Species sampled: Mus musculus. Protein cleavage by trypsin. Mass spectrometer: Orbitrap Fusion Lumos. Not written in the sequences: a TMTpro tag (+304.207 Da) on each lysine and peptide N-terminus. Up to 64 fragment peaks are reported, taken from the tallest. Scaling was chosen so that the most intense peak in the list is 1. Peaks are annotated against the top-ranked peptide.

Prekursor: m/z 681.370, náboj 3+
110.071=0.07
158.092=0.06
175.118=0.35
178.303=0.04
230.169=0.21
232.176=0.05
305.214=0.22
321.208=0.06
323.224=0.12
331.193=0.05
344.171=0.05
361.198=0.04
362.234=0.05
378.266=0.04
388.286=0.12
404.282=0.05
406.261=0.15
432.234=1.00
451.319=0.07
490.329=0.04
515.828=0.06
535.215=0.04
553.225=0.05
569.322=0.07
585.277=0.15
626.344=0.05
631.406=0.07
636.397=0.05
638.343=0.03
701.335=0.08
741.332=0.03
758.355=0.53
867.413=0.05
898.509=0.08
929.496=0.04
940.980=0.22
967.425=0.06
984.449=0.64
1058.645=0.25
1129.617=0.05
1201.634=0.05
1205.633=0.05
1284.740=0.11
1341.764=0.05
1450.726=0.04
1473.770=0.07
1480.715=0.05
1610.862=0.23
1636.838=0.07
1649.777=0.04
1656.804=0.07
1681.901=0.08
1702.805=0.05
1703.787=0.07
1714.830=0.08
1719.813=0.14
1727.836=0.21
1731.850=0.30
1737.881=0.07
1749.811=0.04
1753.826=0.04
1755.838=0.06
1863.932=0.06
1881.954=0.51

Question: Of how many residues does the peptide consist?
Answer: 13 residues long.

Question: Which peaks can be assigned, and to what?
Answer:
175.118,y1 +R
361.198,y2 +W
432.234,y3 +A
701.335,y6 +PGD
758.355,y7 +G
984.449,y9 +PE
1473.770,y11 +GK
1636.838,y12 +Y
406.261,b1 +T
569.322,b2 +Y
626.344,b3 +G
1058.645,b4 +K
1284.740,b6 +PE
1341.764,b7 +G
1610.862,b10 +PGD
1681.901,b11 +A
158.092,y1-NH3
344.171,y2-NH3
741.332,y7-NH3
967.425,y9-NH3
378.266,a1
490.329,internal GK
553.225,internal PEGPGD
305.214,whole tag

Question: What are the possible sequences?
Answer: TYGKPEGPGDAWR - 99%

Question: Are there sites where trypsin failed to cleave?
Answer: No site was missed.

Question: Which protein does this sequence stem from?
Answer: Kinesin-like protein KIF1C (Kif1c, O35071), residues 785 to 797.

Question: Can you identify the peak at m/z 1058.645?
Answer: Assignment for m/z 1058.645: b4, i.e. the first 4 residues (TYGK), charge 1+.

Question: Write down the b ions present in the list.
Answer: b1, b2, b3, b4, b6, b7, b10 and b11.